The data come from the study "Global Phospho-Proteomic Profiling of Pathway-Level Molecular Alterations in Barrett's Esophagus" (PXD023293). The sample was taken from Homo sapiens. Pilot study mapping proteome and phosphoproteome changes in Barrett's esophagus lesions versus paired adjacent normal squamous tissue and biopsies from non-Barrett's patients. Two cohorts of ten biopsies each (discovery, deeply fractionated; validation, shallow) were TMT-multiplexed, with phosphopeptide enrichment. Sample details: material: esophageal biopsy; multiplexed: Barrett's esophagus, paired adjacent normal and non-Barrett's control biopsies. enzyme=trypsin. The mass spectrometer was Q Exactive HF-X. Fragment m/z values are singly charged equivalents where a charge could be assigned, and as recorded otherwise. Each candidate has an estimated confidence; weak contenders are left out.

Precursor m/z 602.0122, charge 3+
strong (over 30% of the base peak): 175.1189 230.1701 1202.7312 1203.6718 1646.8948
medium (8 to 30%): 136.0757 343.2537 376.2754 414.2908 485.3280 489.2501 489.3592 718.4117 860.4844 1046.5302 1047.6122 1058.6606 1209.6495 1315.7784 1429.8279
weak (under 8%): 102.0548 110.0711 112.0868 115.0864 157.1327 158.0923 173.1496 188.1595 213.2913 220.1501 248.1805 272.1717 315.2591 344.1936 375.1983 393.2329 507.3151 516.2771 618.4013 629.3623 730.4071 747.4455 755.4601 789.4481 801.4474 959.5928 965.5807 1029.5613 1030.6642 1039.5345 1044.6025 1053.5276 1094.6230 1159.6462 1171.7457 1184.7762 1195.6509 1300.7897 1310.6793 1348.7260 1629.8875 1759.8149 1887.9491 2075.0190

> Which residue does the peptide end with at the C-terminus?
That is arginine (R).

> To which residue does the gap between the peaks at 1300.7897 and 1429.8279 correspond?
Observed 129.0382, residue mass 129.0426, matched to glutamate (E).

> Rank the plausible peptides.
  (tmt)-GSN(deam)K(tmt)LVIEEAER (prob. 0.99)

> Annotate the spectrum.
m/z 102.0548: imm(E)
m/z 112.0868: imm(R-17)
m/z 158.0923: y1-17
m/z 175.1189: y1
m/z 230.1701: whole tag
m/z 375.1983: y3
m/z 489.2501: b3
m/z 959.5928: b5
m/z 1030.6642: a6
m/z 1058.6606: b6
m/z 1171.7457: b7
m/z 1300.7897: b8
m/z 1315.7784: y9
m/z 1429.8279: b9

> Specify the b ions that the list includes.
b3, b5, b6, b7, b8 and b9.

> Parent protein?
T-complex protein 1 subunit delta (CCT4, P50991), residues 392 to 403.